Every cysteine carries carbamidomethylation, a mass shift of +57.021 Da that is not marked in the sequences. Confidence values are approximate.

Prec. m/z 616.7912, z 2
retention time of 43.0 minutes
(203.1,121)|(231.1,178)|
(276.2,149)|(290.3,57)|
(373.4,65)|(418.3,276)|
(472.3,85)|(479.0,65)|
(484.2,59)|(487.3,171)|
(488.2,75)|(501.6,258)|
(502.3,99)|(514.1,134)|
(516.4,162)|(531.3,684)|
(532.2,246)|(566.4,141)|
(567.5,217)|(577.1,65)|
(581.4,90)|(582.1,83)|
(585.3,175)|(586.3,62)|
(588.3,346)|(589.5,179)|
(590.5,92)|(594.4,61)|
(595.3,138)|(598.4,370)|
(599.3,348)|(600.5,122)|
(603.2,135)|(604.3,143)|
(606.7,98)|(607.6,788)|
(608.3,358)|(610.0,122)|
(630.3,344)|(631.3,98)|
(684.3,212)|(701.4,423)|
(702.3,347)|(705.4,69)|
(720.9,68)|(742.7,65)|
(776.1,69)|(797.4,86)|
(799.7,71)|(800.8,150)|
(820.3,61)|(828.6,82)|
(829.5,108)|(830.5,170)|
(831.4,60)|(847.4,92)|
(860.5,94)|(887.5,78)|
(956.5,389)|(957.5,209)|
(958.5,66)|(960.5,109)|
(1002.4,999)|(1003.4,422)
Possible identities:
1. TEN[Deamidated]GEAVIQDR 99%
PTMs: deamidation on N3
Chemical formula: C49H81N15O22
Calculated mass: 1231.5681 Da
Matched intensity: 47%
Bond coverage: 9 of 10
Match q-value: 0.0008
Observed mass: 1231.568 Da
Order not shown by the fragments: D10-R11
Marked peaks: 203.1 a(2), 231.1 b(2), 290.3 y(2), 418.3 y(3), 514.1 b(5)-H2O, 531.3 y(4), 566.4 y(10) 2+, 585.3 b(6)-H2O, 603.2 b(6), 607.6 p-H2O 2+, 630.3 y(5), 631.3 y(5) M+1, 684.3 b(7)-H2O or y(6)-NH3, 701.4 y(6), 797.4 b(8)-H2O, 830.5 y(7), 831.4 y(7) M+1, 887.5 y(8), 1002.4 y(9), 1003.4 y(9) M+1

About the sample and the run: Organism(s): Magallana gigas. Sample details: material: gill mitochondria; extract: phosphoprotein-enriched mitochondrial proteins. The peptides come from proteins digested with trypsin. Fragmentation technique: CID. Low-resolution MS/MS; allow 0.5 m/z on fragment masses.